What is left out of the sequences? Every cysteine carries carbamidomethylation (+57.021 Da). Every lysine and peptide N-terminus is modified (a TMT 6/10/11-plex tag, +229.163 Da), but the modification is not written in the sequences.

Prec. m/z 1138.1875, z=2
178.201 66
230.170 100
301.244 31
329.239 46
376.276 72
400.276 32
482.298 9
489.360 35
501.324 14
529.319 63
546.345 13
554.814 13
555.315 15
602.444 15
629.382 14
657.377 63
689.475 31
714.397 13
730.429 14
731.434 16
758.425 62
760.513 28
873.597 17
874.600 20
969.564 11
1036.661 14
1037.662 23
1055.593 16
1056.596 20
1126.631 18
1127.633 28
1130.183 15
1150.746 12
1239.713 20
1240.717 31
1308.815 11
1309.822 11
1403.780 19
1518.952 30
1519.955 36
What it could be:
#1 VAEQTPLSALYLASLIK: 99%
Modified residues: only the fixed ones; Monoisotopic mass: 2274.3605 Da; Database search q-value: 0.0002
Peak identities:
m/z 230.170: intact tag
m/z 301.244: a1+
m/z 329.239: b1+
m/z 376.276: y1+
m/z 400.276: b2+
m/z 482.298: internal-PLSAL
m/z 489.360: y2+
m/z 501.324: a3+
m/z 529.319: b3+
m/z 602.444: y3+
m/z 629.382: a4+
m/z 657.377: b4+
m/z 689.475: y4+
m/z 730.429: a5+
m/z 758.425: b5+
m/z 760.513: y5+
m/z 873.597: y6+
m/z 1036.661: y7+
m/z 1055.593: b8+
m/z 1056.596: b8+ isotope
m/z 1126.631: b9+
m/z 1239.713: b10+

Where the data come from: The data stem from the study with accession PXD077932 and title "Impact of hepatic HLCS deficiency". The analysed material came from Mus musculus. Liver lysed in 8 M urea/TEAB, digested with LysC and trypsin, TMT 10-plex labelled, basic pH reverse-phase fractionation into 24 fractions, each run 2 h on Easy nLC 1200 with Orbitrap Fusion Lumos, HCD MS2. Sample conditions: run type: fraction series; material: liver; genotype: Hlcs floxed; time: 24 h fasted; tmt mix: eGFP-injected control and iCre-injected Hlcs liver knockout; fraction: 24. Digestion enzyme: trypsin. Acquisition: HCD on Orbitrap Fusion Lumos.